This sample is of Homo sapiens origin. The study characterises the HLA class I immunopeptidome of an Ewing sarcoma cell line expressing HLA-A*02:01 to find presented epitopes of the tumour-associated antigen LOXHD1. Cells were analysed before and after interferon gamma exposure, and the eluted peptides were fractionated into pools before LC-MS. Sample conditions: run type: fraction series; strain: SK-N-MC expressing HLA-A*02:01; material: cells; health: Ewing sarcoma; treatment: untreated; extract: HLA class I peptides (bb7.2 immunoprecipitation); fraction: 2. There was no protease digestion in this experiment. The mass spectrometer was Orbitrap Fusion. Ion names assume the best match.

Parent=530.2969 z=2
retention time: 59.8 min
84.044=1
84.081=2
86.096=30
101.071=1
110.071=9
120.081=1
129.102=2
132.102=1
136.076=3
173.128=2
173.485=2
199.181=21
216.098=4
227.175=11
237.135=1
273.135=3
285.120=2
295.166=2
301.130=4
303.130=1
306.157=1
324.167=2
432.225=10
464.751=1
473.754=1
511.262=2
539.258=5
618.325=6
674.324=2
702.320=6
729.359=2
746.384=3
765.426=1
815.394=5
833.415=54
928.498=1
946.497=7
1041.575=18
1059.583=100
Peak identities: 132.102 is y1 +L, 295.166 is y2 +Y, 432.225 is y3 +H, 618.325 is y5 +SV, 746.384 is y6 +Q, 833.415 is y7 +S, 946.497 is y8 +L, 473.754 is y8^2, 227.175 is b2 +LL, 765.426 is b7, 928.498 is b8 +Y, 464.751 is b8^2, 729.359 is y6-17, 199.181 is a2, 1059.583 is precursor, 216.098 is SQ internal, 237.135 is VH internal, 273.135 is HY-28 internal, 285.120 is SQS-18 internal, 301.130 is HY internal, 303.130 is SQS internal, 306.157 is SVH-18 internal, 324.167 is SVH internal, 84.044 is immonium Q-17, 86.096 is immonium L/I, 101.071 is immonium Q, 110.071 is immonium H, 136.076 is immonium Y
Ranked matches:
1. LLSQSVHYL, very strong, 99%
Chemical formula: C49H78N12O14
Precursor mass error: +3.0 ppm
Backbone bonds with an ion: 7 of 8
From protein: Fanconi anemia group D2 protein (FANCD2, Q9BXW9)
Residues: 1110-1118
Organism: Homo sapiens
Order not fixed by the main ion series: S5-V6